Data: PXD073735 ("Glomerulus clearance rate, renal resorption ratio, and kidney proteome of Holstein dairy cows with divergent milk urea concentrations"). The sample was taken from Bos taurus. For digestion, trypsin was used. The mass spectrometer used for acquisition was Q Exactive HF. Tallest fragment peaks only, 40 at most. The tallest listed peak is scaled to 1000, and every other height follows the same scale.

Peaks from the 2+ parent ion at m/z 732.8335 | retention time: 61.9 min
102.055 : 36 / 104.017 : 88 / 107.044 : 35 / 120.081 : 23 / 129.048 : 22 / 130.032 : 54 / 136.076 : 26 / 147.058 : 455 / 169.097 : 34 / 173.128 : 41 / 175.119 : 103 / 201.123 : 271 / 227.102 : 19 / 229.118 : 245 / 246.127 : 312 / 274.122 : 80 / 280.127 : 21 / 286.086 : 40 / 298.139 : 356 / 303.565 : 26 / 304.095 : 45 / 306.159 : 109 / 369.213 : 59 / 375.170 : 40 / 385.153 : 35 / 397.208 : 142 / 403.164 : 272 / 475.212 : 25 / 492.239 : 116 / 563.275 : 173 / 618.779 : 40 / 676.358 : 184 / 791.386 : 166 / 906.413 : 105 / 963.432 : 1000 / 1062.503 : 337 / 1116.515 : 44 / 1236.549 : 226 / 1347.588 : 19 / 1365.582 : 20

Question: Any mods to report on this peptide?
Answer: Yes. To report: propionamide on C3.

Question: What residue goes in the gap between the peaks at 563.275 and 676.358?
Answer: Peak-to-peak difference 113.083; matches leucine or isoleucine (L/I), residue mass 113.084.

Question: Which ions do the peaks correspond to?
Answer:
175.12 → y1 +R
306.16 → y2 +M
492.24 → y3 +W
563.28 → y4 +A
676.36 → y5 +I
791.39 → y6 +D
906.41 → y7 +D
963.43 → y8 +G
1062.50 → y9 +V
1236.55 → y10 +C(pam)
618.78 → y10++
1365.58 → y11 +E
229.12 → b2 +VE
403.16 → b3 +C(pam)
475.21 → y3-NH3
1347.59 → y11-H2O
385.15 → b3-H2O
201.12 → a2
375.17 → a3
246.13 → internal-C(pam)V-CO
274.12 → internal-C(pam)V
286.09 → internal-EC(pam)-H2O
304.10 → internal-EC(pam)
102.06 → immonium E

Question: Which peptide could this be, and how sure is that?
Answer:
* VEC(pam)VGDDIAWMR | confident, 99%

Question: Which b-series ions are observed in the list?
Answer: b2 and b3.

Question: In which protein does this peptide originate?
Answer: Phosphoenolpyruvate carboxykinase [GTP], mitochondrial (PCK2, F1MDS3), residues 323 to 334.

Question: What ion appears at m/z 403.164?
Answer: Peak at m/z 403.164, assigned b3: the first 3 residues (VEC), charge 1+.